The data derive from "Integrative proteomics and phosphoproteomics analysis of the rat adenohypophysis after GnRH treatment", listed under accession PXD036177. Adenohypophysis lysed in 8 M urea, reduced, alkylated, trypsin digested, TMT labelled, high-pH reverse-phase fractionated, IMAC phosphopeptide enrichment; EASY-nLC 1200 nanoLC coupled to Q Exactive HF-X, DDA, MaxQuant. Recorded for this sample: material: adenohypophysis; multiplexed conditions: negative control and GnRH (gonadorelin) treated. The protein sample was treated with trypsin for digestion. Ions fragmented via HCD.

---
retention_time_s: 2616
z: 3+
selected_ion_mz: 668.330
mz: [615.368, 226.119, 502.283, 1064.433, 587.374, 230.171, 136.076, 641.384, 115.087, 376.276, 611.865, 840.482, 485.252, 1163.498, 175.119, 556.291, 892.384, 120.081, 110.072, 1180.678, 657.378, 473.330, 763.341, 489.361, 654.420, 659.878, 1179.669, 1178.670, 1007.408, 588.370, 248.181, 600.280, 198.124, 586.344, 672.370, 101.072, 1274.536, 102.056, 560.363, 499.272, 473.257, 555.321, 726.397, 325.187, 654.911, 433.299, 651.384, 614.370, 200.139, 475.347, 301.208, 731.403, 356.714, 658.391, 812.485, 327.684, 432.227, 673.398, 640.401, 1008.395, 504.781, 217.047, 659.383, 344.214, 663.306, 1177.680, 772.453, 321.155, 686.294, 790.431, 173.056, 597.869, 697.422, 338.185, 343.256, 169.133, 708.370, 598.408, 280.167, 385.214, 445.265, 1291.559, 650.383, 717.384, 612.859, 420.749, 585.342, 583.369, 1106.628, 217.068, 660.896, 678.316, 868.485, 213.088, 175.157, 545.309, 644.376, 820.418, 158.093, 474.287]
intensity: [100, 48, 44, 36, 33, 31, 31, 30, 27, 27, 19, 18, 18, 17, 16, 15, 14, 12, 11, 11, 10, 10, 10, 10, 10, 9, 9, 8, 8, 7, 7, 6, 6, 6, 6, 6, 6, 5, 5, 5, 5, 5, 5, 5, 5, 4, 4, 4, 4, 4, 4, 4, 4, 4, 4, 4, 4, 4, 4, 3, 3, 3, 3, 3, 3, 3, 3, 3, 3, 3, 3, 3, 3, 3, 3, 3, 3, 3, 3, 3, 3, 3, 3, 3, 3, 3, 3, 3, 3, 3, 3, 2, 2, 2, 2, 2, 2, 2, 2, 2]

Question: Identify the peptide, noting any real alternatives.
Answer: [+229.1629]-ASGGLPQVGDEYDFYR (0.99)

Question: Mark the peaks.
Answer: 175.119 y_1, 338.185 y_2, 485.252 y_3, 600.280 y_4, 763.341 y_5, 892.384 y_6, 1007.408 y_7, 1064.433 y_8, 1163.498 y_9, 1291.559 y_10, 301.208 b_1, 445.265 b_3, 502.283 b_4, 615.368 b_5, 840.482 b_7, 158.093 y_1-17, 321.155 y_2-17, 1274.536 y_10-17, 686.294 y_11-17^2+, 474.287 a_4, 587.374 a_5, 812.485 a_7, 325.187 int. PQV, 101.072 imm(Q), 102.056 imm(E), 120.081 imm(F), 136.076 imm(Y), 230.171 tag ion